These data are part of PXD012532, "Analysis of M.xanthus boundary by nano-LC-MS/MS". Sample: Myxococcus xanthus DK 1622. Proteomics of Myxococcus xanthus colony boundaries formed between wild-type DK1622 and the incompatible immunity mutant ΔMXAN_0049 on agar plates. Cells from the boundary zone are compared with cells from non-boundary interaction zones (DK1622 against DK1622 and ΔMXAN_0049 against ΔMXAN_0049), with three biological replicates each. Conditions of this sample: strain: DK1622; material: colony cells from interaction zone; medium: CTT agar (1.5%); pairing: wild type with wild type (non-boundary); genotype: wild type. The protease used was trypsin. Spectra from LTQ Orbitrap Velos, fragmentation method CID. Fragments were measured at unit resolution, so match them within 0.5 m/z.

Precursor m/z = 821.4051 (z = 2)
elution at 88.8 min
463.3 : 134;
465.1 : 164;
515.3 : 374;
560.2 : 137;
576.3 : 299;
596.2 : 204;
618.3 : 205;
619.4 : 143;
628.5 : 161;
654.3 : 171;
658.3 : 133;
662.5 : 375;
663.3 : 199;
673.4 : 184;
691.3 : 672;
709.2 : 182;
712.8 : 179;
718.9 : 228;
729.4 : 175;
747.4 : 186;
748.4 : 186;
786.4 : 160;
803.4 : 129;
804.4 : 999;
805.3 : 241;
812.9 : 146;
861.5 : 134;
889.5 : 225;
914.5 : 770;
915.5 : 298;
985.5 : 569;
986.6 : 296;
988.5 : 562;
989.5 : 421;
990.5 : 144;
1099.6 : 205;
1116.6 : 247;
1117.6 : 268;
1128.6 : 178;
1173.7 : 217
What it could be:
* FAGSYQGALESVLDGK 0.75
Neutral mass: 1640.796 Da
Interpreted peaks: 618.3 (y6), 654.3 (b6), 729.4 (y7-H2O), 747.4 (y7), 988.5 (y10), 989.5 (y10 isotope), 1099.6 (y11-NH3), 1116.6 (y11)